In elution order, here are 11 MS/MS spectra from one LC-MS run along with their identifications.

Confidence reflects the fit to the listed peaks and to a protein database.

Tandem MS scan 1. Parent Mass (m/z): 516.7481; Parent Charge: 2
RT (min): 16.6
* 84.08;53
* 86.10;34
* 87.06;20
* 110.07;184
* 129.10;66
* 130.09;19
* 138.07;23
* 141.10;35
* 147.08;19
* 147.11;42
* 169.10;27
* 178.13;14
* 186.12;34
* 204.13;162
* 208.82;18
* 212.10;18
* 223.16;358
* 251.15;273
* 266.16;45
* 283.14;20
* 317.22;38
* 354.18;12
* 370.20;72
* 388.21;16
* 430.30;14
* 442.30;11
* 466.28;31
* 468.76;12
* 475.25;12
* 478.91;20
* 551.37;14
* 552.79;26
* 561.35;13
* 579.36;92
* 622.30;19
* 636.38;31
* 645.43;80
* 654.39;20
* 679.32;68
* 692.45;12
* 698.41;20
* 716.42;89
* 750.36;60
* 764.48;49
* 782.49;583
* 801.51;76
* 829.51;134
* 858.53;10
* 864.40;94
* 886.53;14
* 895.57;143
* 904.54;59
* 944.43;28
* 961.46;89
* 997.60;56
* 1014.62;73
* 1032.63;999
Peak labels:
147.08,y1+
622.30,y5+
679.32,y6+
750.36,y7+
864.40,y8+
961.46,y9+
169.10,b2+
283.14,b3+
354.18,b4+
944.43,y9-NH3+
141.10,a2+
87.06,imm. N
First choice: APNAGSRMTQ
ID confidence: good, 90%
Share of listed intensity explained: 11%
Backbone bonds with an ion: 6 of 9
Precursor neutral mass: 1031.482 Da
Another precursor seems to contribute: HIHKSLIGK (2+), giving y1+ 147.11, y2+ 204.13, b2+ 251.15, y3+ 317.22, b3+ 388.21, y4+ 430.30, y6+ 645.43, b6+ 716.42, y7+ 782.49, b7+ 829.51, b8+ 886.53, y8+ 895.57

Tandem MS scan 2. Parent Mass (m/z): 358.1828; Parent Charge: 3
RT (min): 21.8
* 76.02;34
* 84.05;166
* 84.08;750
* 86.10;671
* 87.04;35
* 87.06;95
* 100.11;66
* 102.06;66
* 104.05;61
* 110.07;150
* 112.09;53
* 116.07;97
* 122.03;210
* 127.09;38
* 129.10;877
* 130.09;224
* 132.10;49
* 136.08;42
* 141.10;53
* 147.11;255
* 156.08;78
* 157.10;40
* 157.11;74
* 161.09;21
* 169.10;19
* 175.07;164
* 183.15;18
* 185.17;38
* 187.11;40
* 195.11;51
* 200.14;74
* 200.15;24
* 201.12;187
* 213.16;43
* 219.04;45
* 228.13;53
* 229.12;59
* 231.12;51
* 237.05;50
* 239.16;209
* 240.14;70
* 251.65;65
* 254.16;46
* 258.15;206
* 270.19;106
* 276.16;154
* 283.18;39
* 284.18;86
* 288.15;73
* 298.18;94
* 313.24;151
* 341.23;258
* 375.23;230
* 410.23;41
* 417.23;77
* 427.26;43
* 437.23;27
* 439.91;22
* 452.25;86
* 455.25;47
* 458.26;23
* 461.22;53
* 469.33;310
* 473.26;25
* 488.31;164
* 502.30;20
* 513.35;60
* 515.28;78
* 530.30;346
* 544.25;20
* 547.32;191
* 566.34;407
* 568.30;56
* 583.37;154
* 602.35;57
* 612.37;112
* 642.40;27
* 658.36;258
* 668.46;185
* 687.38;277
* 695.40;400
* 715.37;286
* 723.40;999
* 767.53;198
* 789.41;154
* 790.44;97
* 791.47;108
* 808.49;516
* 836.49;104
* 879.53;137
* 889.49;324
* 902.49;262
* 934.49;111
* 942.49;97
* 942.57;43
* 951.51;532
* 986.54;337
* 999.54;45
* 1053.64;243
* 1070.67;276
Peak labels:
122.03,y1+
237.05,y2+
254.16,b2+
298.18,b5++
723.40,b6+
836.49,b7+
951.51,b8+
219.04,y2-H2O+
410.23,b7-NH3++
934.49,b8-NH3+
808.49,a7+
84.05,imm. Q-NH3
86.10,imm. L/I
87.06,imm. N
112.09,imm. R-NH3
First choice: RPRNAQLDC
ID confidence: firm, 99%
Share of listed intensity explained: 24%
Backbone bonds with an ion: 5 of 8
Precursor neutral mass: 1071.527 Da
Another precursor seems to contribute: RIAKNLVEK (3+), giving y1+ 147.11, b2+ 270.19, y2+ 276.16, b3+ 341.23, y3+ 375.23, b4+ 469.33, y4+ 488.31, b5+ 583.37, y5+ 602.35

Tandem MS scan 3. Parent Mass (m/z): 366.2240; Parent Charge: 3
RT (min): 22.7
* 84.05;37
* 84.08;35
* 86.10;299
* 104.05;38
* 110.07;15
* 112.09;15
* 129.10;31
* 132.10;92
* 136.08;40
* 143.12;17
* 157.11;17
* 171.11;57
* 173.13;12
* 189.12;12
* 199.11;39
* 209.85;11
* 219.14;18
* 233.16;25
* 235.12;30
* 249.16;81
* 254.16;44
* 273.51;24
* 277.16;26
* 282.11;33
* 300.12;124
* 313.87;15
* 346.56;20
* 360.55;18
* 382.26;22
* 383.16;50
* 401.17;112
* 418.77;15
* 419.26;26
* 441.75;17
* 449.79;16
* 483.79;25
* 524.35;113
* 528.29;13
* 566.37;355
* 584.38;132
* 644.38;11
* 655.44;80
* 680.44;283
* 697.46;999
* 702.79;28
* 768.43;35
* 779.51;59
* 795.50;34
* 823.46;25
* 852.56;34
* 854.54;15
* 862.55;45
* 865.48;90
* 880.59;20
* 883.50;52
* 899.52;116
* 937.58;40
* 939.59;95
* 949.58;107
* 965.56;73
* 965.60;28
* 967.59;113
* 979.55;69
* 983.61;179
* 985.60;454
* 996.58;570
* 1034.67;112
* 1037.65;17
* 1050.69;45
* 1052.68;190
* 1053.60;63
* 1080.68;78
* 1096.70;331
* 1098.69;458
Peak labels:
132.10,y1+
644.38,y5+
254.16,b2+
382.26,b3+
419.26,b7++
965.56,b8+
528.29,y4-NH3+
937.58,a8+
360.55,prec-NH3+++
84.05,imm. E-H2O
84.08,imm. K-NH3
86.10,imm. L/I
112.09,imm. R-NH3
First choice: RPKAVREQL
ID confidence: good, 90%
Share of listed intensity explained: 10%
Backbone bonds with an ion: 5 of 8
Precursor neutral mass: 1095.650 Da

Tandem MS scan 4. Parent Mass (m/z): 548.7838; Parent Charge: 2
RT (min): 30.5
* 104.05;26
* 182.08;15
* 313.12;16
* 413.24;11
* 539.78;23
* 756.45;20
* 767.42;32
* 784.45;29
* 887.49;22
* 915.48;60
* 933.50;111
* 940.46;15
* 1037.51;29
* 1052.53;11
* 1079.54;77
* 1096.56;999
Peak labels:
182.08,y1+
313.12,y2+
940.46,y8+
784.45,b7+
915.48,b8+
767.42,b7-NH3+
756.45,a7+
887.49,a8+
539.78,prec-H2O++
1096.56,prec+
104.05,imm. M
First choice: RPRSSTVMY
ID confidence: good, 90%
Share of listed intensity explained: 84%
Backbone bonds with an ion: 3 of 8
Precursor neutral mass: 1095.553 Da

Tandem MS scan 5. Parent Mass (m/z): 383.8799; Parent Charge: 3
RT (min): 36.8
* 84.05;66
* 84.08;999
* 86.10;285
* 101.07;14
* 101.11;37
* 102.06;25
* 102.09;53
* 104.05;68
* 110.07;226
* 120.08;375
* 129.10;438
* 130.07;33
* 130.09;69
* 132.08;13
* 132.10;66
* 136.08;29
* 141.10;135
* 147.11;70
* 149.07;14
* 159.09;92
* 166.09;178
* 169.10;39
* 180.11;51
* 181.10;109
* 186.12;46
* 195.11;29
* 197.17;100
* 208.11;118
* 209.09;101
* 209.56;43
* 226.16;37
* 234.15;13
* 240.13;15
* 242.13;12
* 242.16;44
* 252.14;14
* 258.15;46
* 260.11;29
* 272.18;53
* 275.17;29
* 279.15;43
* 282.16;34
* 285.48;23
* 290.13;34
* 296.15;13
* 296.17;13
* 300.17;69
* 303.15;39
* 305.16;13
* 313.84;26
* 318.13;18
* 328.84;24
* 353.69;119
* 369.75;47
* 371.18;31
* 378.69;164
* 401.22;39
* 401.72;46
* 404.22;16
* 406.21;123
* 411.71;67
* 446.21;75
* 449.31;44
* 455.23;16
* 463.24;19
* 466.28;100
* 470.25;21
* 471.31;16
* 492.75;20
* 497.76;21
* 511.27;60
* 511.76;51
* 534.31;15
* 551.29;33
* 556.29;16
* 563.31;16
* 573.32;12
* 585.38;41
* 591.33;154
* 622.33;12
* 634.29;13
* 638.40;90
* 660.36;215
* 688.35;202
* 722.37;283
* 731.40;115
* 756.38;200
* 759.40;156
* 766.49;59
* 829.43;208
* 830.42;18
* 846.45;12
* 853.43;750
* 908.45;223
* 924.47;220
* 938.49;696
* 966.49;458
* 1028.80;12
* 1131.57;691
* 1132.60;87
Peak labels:
147.11,y1+
275.17,y2+
406.21,y3+
534.31,y4+
591.33,y5+
296.17,y5++
722.37,y6+
908.45,y7+
511.27,y8++
129.10,y1-H2O+
130.09,y1-NH3+
258.15,y2-NH3+
446.21,y7-NH3++
101.11,a1+
84.05,imm. Q-NH3
84.08,imm. K-NH3
86.10,imm. L/I
101.07,imm. Q
104.05,imm. M
159.09,imm. W
First choice: KIWMGKMQK
ID confidence: firm, 99%
Share of listed intensity explained: 30%
Backbone bonds with an ion: 8 of 8
Precursor neutral mass: 1148.618 Da

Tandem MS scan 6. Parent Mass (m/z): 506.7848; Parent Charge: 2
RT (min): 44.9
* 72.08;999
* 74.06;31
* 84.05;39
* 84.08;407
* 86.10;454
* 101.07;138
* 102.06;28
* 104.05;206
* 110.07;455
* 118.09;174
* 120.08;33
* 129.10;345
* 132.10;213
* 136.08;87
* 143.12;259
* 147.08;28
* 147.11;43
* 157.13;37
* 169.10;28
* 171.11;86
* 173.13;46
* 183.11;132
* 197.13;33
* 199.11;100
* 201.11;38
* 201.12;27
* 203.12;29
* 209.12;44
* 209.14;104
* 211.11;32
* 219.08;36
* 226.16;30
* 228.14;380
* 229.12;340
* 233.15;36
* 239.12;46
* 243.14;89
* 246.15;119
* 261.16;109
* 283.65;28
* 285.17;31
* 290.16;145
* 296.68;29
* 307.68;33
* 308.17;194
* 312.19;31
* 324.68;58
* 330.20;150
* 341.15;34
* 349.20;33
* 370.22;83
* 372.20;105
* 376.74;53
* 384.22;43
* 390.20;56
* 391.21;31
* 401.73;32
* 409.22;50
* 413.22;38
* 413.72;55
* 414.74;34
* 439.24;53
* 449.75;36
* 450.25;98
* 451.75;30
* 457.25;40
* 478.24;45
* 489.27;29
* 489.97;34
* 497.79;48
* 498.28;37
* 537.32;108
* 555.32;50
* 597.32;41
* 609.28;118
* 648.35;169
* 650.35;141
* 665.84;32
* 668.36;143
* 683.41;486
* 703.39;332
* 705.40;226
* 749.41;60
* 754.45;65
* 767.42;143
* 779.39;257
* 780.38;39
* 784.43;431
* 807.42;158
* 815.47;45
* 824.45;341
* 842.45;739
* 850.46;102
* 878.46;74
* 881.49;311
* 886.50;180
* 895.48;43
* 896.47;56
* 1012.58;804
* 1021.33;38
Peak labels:
118.09,y1+
246.15,y2+
705.40,y6+
842.45,y7+
171.11,b2+
308.17,b3+
409.22,b4+
537.32,b5+
668.36,b6+
767.42,b7+
384.22,b7++
895.48,b8+
228.14,y2-H2O+
229.12,y2-NH3+
824.45,y7-H2O+
413.22,y7-NH3++
290.16,b3-H2O+
391.21,b4-H2O+
650.35,b6-H2O+
749.41,b7-H2O+
878.46,b8-NH3+
439.24,b8-H2O++
143.12,a2+
498.28,prec-NH3++
239.12,int. HT
72.08,imm. V
74.06,imm. T
84.05,imm. Q-NH3
84.08,imm. K-NH3
86.10,imm. L/I
101.07,imm. Q
104.05,imm. M
110.07,imm. H
First choice: GLHTKMVQV
ID confidence: firm, 99%
Share of listed intensity explained: 50%
Backbone bonds with an ion: 7 of 8
Precursor neutral mass: 1011.555 Da

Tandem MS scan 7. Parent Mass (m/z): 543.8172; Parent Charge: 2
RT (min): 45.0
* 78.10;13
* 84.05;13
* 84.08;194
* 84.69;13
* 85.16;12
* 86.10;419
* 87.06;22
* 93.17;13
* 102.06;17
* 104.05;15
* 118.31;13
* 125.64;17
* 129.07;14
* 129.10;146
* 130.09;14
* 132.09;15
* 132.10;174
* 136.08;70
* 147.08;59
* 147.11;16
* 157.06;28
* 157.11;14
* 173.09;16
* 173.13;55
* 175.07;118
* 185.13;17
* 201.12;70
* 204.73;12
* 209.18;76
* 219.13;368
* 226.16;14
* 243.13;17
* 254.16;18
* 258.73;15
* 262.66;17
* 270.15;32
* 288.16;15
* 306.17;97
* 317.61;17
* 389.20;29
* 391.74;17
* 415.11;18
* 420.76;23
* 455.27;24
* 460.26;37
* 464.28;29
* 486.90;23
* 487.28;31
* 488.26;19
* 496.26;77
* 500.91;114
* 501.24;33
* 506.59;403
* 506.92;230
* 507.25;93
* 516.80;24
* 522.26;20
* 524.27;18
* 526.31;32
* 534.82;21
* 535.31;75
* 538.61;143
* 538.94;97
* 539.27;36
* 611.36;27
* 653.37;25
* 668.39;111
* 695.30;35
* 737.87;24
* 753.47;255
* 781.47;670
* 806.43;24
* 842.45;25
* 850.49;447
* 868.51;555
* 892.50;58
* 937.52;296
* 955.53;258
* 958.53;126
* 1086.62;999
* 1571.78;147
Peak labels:
132.10,y1+
219.13,y2+
306.17,y3+
958.53,y10+
226.16,b2+
611.36,b6+
668.39,b7+
781.47,b8+
868.51,b9+
955.53,b10+
201.12,y2-H2O+
288.16,y3-H2O+
850.49,b9-H2O+
937.52,b10-H2O+
753.47,a8+
1086.62,prec+
129.07,int. AG
147.08,int. SS-CO
157.06,int. SS-H2O
175.07,int. SS
254.16,int. PR
84.08,imm. K-NH3
86.10,imm. L/I
First choice: KPRSAAGLSSL
ID confidence: firm, 99%
Share of listed intensity explained: 66%
Backbone bonds with an ion: 7 of 10
Precursor neutral mass: 1085.620 Da

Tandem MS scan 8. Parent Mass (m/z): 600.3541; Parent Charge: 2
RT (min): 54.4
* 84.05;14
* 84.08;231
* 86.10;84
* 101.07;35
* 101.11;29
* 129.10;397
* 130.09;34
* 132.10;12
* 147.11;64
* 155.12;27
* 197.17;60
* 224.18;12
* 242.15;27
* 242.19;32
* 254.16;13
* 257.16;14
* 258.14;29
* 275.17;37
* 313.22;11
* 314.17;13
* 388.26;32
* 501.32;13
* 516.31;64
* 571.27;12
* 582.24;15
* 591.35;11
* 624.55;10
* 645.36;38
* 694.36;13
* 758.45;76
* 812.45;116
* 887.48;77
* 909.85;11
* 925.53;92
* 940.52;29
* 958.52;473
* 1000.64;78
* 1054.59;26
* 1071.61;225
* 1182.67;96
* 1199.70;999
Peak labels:
147.11,y1+
275.17,y2+
388.26,y3+
516.31,y5+
645.36,y6+
758.45,y7+
887.48,y8+
958.52,y9+
1071.61,y10+
242.19,b2+
313.22,b3+
812.45,b8+
925.53,b9+
129.10,y1-H2O+
130.09,y1-NH3+
257.16,y2-H2O+
258.14,y2-NH3+
940.52,y9-H2O+
224.18,b2-H2O+
101.11,a1+
591.35,prec-H2O++
1199.70,prec+
242.15,int. LQ
314.17,int. LAE
84.05,imm. E-H2O
84.08,imm. K-NH3
86.10,imm. L/I
101.07,imm. Q
First choice: KLAELEGALQK
ID confidence: firm, 99%
Share of listed intensity explained: 89%
Backbone bonds with an ion: 9 of 10
Precursor neutral mass: 1198.694 Da

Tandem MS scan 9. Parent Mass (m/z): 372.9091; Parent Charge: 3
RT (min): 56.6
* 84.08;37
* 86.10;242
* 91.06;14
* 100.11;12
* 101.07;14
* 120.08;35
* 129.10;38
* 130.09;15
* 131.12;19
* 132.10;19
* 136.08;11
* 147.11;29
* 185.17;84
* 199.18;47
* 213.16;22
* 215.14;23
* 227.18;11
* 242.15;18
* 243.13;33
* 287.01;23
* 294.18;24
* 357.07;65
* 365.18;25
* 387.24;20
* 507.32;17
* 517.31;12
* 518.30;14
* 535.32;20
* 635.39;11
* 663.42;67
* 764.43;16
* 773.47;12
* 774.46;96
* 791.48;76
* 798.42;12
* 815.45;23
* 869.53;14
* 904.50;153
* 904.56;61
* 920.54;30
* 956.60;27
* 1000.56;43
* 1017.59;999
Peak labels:
147.11,y1+
294.18,y2+
535.32,y4+
663.42,y5+
791.48,y6+
904.56,y7+
213.16,b2+
129.10,y1-H2O+
130.09,y1-NH3+
517.31,y4-H2O+
518.30,y4-NH3+
774.46,y6-NH3+
185.17,a2+
84.08,imm. K-NH3
86.10,imm. L/I
101.07,imm. Q
120.08,imm. F
First choice: VLIQKQIFK
ID confidence: firm, 99%
Share of listed intensity explained: 34%
Backbone bonds with an ion: 6 of 8
Precursor neutral mass: 1115.705 Da
Another precursor seems to contribute: VPREYIRAL (3+), giving y1+ 132.10, y5+ 635.39, y6+ 764.43, y7+ 920.54, y8+ 1017.59

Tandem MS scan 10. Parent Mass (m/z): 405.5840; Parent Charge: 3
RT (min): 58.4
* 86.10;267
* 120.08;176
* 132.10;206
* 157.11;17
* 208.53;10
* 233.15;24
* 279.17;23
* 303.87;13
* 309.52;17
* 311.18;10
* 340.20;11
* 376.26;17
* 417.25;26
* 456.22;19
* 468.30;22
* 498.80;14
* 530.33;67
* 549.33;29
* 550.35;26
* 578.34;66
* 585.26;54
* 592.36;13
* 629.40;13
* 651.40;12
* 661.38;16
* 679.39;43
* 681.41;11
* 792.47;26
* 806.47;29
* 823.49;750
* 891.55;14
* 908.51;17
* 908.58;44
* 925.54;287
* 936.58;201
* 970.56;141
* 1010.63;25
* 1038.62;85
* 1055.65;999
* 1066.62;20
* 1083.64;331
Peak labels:
132.10,y1+
279.17,y2+
823.49,b7+
936.58,b8+
1083.64,b9+
806.47,b7-NH3+
1066.62,b9-NH3+
908.58,a8+
1055.65,a9+
86.10,imm. L/I
120.08,imm. F
First choice: RPIRKGDIFL
ID confidence: good, 90%
Share of listed intensity explained: 73%
Backbone bonds with an ion: 3 of 9
Precursor neutral mass: 1213.730 Da
Another precursor seems to contribute: RPSDEVIREL (3+), giving y3+ 417.25, b4+ 456.22, y4+ 530.33, b5+ 585.26, y5+ 629.40

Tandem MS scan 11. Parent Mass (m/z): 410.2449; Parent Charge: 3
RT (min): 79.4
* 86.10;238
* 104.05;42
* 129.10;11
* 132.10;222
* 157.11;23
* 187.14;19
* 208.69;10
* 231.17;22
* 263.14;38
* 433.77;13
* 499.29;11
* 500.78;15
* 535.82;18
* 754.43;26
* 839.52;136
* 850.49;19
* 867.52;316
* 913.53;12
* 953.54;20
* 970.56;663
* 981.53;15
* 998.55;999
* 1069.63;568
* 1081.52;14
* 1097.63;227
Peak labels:
132.10,y1+
231.17,y2+
754.43,b7+
867.52,b8+
998.55,b9+
1097.63,b10+
850.49,b8-NH3+
981.53,b9-NH3+
839.52,a8+
970.56,a9+
1069.63,a10+
86.10,imm. L/I
104.05,imm. M
First choice: RPSSRVALMVL
ID confidence: good, 90%
Share of listed intensity explained: 94%
Backbone bonds with an ion: 4 of 10
Precursor neutral mass: 1227.713 Da

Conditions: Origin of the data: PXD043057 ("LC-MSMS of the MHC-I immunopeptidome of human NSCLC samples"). Sample organism: Homo sapiens. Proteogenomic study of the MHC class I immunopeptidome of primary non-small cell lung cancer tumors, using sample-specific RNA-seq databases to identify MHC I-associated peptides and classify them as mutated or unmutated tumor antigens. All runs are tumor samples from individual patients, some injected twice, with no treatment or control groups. The sample: material: lung tumor tissue; clinical group: non-small cell lung carcinoma; extract: MHC class I immunoprecipitation (W6/32), eluted peptides. Undigested sample; no protease applied. Data were collected on orbitrap.